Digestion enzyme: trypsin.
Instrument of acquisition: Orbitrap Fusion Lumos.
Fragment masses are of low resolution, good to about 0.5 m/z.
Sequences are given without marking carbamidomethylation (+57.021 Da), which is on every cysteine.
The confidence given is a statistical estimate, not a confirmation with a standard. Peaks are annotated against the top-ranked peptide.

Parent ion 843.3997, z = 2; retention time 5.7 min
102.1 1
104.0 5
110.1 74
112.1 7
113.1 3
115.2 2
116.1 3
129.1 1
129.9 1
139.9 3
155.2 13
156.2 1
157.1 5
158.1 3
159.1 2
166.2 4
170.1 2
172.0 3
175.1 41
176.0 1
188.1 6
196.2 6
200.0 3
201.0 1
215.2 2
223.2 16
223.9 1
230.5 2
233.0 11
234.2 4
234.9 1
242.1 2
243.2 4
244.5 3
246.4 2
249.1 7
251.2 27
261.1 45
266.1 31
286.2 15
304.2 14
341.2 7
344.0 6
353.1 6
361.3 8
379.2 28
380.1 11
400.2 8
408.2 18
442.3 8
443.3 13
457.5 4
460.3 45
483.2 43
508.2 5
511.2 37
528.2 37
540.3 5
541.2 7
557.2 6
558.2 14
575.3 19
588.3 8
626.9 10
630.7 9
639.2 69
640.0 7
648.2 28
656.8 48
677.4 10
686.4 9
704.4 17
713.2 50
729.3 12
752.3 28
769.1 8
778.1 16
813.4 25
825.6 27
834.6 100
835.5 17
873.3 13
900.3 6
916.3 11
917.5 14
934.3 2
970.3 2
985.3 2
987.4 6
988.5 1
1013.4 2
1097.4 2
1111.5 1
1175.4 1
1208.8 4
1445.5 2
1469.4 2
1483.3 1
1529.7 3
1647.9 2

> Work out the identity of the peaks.
175.1 = y1, 304.2 = y2, 460.3 = y3, 575.3 = y4, 704.4 = y5, 934.3 = y7, 588.3 = y9++, 656.8 = y10++, 713.2 = y11++, 778.1 = y12++, 261.1 = b2, 511.2 = b4, 639.2 = b5, 752.3 = b6, 1111.5 = b9, 157.1 = y1-H2O, 286.2 = y2-H2O, 442.3 = y3-H2O, 557.2 = y4-H2O, 558.2 = y4-NH3, 408.2 = y6-H2O++, 916.3 = y7-H2O, 917.5 = y7-NH3, 243.2 = b2-H2O, 233.0 = a2, 834.6 = prec-H2O++, 110.1 = Imm-H

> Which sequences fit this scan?
MELHQLTEEDRER
Reliability: high
Other contenders: none